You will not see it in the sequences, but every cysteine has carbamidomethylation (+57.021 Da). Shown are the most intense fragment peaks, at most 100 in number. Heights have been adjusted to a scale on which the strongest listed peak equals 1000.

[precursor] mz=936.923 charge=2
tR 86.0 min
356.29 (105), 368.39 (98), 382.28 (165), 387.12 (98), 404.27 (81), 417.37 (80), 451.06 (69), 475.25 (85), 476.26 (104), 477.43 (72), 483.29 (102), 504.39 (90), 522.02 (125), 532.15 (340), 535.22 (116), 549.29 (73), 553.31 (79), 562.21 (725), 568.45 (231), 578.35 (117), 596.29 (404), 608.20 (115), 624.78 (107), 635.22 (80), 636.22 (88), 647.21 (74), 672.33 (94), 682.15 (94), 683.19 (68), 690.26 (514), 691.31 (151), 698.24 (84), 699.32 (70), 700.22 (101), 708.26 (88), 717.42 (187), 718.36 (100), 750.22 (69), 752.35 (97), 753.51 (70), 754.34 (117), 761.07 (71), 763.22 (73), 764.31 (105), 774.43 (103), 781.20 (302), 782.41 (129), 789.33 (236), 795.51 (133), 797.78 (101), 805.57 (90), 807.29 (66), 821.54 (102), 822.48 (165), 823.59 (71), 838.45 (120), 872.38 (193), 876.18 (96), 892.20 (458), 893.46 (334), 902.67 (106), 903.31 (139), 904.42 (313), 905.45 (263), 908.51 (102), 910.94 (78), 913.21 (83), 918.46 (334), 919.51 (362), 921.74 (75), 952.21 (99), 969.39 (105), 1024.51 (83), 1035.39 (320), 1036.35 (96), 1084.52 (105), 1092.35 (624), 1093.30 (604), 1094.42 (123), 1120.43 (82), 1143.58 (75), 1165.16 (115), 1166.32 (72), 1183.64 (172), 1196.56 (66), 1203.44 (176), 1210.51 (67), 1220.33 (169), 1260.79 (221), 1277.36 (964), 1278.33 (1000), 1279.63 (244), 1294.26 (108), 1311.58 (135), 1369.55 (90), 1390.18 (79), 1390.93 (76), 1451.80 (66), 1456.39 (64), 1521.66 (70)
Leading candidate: FGM(ox)MLGQGMDVQSAQEK, probability 80%; FGMM(ox)LGQGMDVQSAQEK, probability 15%
Same sequence; the site is what is uncertain.
Species: Escherichia coli
Ion assignments, assuming the first: y3-17 387.12; y3 404.27; y4 475.25; b4 483.29; y5 562.21; b5 596.29; b6-18 635.22; y6-18 672.33; y6 690.26; y6 M+1 691.31; b7-18 763.22; b7-17 764.31; b7 781.20; y7 789.33; b8 838.45; y8 904.42; b9-17 952.21; b9 969.39; y9 1035.39; y9 M+1 1036.35; b10 1084.52; y10 1092.35; y11-17 1203.44; y11 1220.33; y12 1277.36; b12 1311.58; y14 1521.66

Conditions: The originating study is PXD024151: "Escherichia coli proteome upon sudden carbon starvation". Species: Escherichia coli. Cells lysed in urea/SDS with bead beating, reduced, alkylated, S-trap trypsin digestion, C18 desalting; nano reversed-phase C18 LC, 150 min gradient, LTQ Orbitrap Elite data-dependent top-20 CID. Experimental condition: material: cells. The enzyme used for digestion was trypsin. Recorded with CID fragmentation (instrument: LTQ Orbitrap Elite). Expect fragment mass errors of up to 0.5 m/z.